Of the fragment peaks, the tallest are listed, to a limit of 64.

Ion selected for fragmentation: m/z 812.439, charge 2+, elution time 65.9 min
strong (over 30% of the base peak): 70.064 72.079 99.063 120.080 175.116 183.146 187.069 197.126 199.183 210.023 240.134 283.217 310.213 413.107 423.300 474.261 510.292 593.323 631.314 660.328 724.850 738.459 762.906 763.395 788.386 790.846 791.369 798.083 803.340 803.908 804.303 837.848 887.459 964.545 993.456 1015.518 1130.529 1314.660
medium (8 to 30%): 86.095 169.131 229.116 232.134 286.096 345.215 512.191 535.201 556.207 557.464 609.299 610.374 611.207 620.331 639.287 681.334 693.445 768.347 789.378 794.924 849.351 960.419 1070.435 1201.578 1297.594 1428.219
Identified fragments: P immonium = 70.064, V immonium = 72.079, L/I immonium = 86.095, a2 = 169.131, y1 = 175.116, b2 = 197.126, b3 = 310.213, b4 = 423.300, y4 = 474.261, int(PLLAD) = 510.292, y6 = 660.328, y14^2 = 762.906, y7 = 788.386, y8 = 887.459, b9 = 964.545, y9 = 1015.518, y10 = 1130.529, y11 = 1201.578, y12 = 1314.660
Assignment: VPLLADQVQGEDALR (0.99)
Calculated monoisotopic mass: 1622.8628 Da
Protein: Arsenic ABC transporter ATPase (arsA, I3R2E6)
Location: 383-397
Organism: Haloferax mediterranei
Observed mass: 1622.863 Da
Order taken from the database: G10-E11, D12-L14

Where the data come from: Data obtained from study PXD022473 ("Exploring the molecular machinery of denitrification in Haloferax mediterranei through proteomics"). Biological source: Haloferax mediterranei ATCC 33500. Recorded for this sample: strain: R-4 (ATCC 33500); material: membrane fraction (detergent micelles); genotype: wild type; treatment: anaerobic with 50 mM nitrate (denitrifying); time: 6 days anaerobic incubation; medium: 20% salt water with 0.5% yeast extract; extract: Triton X-100 solubilised membrane proteins; method: reversed-phase peptide LC, positive ESI QTOF, Auto MS/MS. The digesting enzyme was trypsin. Method used for fragmentation: CID.